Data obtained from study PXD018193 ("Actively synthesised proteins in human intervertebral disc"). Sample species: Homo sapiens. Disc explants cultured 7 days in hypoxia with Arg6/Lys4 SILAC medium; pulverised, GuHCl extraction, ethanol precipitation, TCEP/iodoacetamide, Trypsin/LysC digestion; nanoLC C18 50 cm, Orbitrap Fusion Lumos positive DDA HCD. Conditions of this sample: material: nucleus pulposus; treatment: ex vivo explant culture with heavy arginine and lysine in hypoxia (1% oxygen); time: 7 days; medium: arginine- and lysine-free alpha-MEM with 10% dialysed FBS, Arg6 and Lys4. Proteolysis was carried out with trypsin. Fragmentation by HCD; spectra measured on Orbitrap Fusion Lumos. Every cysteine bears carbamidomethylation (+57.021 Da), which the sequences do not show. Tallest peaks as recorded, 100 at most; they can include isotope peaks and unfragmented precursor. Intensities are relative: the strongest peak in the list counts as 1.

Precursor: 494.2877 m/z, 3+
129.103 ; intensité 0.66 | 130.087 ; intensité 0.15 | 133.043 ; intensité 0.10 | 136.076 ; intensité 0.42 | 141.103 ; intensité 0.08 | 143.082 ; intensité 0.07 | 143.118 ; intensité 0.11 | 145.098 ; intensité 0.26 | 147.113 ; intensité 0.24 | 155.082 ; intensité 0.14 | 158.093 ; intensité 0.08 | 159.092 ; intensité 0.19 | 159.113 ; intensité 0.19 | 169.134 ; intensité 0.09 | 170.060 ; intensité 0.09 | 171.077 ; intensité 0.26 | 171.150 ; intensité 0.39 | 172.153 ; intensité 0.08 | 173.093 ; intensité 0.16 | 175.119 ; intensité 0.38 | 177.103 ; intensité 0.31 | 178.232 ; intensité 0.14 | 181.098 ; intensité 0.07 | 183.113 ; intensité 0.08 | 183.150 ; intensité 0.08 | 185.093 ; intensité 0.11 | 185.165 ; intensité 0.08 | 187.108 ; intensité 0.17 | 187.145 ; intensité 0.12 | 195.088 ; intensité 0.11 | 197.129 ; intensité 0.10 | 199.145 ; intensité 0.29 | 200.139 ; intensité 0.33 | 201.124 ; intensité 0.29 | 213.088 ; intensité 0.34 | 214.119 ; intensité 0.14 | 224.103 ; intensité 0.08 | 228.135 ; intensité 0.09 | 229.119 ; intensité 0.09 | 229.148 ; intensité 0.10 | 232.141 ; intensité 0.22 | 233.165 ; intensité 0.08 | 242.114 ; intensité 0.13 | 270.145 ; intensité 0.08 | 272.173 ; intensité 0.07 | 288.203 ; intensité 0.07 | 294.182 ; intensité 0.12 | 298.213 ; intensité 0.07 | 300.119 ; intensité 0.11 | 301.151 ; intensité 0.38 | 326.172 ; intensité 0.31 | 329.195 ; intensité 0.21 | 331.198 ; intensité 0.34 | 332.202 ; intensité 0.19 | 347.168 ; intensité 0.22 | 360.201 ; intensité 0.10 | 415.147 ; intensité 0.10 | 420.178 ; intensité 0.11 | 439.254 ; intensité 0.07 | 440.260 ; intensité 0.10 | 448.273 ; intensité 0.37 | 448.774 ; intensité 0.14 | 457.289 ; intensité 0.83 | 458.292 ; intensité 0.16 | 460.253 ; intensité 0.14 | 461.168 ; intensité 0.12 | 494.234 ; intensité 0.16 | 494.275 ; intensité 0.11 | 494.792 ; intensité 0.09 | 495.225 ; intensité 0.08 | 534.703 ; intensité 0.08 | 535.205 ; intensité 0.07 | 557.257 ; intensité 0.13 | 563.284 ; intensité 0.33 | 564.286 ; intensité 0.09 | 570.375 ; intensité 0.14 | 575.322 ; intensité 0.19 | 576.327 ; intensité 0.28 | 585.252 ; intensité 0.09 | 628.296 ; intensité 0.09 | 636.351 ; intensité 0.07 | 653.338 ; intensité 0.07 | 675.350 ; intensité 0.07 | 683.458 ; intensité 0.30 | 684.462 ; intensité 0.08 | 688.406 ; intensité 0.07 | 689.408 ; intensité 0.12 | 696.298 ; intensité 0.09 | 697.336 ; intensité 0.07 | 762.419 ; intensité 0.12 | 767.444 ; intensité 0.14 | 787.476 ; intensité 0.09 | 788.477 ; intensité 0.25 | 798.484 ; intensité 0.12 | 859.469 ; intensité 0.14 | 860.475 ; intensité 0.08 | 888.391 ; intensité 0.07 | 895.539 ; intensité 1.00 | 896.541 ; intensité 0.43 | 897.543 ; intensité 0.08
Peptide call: ATSVNIPDLLPGRK (confidence 99%)
PTMs: none; Precursor error: +0.2 ppm; Intensity explained: 36%; Backbone bonds with an ion: 7 of 13; Species: Homo sapiens; Termini: one end was not made by the enzyme
Annotation: 147.113 y1 +K; 457.289 y4 +PGR; 229.148 y4²⁺; 570.375 y5 +L; 683.458 y6 +L; 798.484 y7 +D; 895.539 y8 +P; 448.273 y8²⁺; 173.093 b2 +AT; 129.103 y1-H2O; 130.087 y1-NH3; 440.260 y4-NH3; 155.082 b2-H2O; 242.114 b3-H2O; 145.098 a2; 301.151 int(SVN); 326.172 int(IPD); 439.254 int(IPDL); 448.774 y8²⁺+i; 458.292 y4+i; 684.462 y6+i; 896.541 y8+i; 897.543 y8+2i